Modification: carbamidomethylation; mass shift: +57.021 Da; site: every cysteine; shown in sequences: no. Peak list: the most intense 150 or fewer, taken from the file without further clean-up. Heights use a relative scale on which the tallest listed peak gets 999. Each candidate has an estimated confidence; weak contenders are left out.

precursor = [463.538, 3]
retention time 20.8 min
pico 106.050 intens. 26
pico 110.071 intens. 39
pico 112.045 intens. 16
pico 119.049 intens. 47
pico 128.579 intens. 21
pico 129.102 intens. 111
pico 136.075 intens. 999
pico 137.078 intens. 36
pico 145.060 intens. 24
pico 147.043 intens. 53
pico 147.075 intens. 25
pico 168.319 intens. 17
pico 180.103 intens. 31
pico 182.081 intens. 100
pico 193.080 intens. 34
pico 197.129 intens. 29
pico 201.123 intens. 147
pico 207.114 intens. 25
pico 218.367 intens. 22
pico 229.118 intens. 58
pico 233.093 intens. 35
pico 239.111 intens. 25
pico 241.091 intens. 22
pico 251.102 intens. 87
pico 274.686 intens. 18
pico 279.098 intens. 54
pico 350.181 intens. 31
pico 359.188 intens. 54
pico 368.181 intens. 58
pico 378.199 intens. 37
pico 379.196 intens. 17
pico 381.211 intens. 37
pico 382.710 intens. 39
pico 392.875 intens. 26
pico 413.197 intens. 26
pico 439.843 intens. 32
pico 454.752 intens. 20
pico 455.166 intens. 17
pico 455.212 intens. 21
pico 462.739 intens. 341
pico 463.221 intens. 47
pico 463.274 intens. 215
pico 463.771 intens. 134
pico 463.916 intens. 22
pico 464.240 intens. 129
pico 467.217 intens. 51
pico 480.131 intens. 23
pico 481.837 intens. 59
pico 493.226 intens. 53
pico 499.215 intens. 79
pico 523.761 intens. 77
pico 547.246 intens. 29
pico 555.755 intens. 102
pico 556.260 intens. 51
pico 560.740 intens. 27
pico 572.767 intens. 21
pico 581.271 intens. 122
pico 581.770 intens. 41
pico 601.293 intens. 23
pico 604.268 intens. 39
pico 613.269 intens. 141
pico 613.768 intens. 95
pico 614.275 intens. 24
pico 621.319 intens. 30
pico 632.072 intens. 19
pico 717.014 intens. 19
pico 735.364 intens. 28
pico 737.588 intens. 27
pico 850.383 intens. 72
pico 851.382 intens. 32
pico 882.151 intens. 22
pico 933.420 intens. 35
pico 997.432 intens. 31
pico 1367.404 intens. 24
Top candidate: YDLM[Oxidation]DNKDKGSS
Posterior probability: 0.99
Alternatives: -
Elemental formula: C56H89N15O24S | Monoisotopic mass: 1387.5926 Da | Bond coverage: 10 of 11 | Order not fixed by the main ion series: K9-G10
Ions assigned: y1+ 106.050, imm(Y) 136.075, imm(Y) 13C 137.078, GS internal 145.060, y2+ 193.080, DL-CO internal 201.123, DL internal 229.118, a2+ 251.102, b2+ 279.098, y7++ 368.181, y4+ 378.199, y9-CH4SO++ 467.217, y5+ 493.226, y9++ 499.215, y10-CH4SO++ 523.761, y10-NH3++ 547.246, y10++ 555.755, y10++ 13C 556.260, y11-CH4SO++ 581.271, y11-CH4SO++ 13C 581.770, y11-H2O++ 604.268, y11++ 613.269, y11++ 13C 613.768, y11++ 13C2 614.275, y6+ 621.319, y7+ 735.364, y8+ 850.383, y8+ 13C 851.382, y9-CH4SO+ 933.420, y9+ 997.432

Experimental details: Origin (species): Homo sapiens. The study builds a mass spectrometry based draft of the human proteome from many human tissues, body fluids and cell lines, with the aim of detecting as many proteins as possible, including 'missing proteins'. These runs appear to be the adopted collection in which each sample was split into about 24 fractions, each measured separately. Note that fragmentation was by HCD.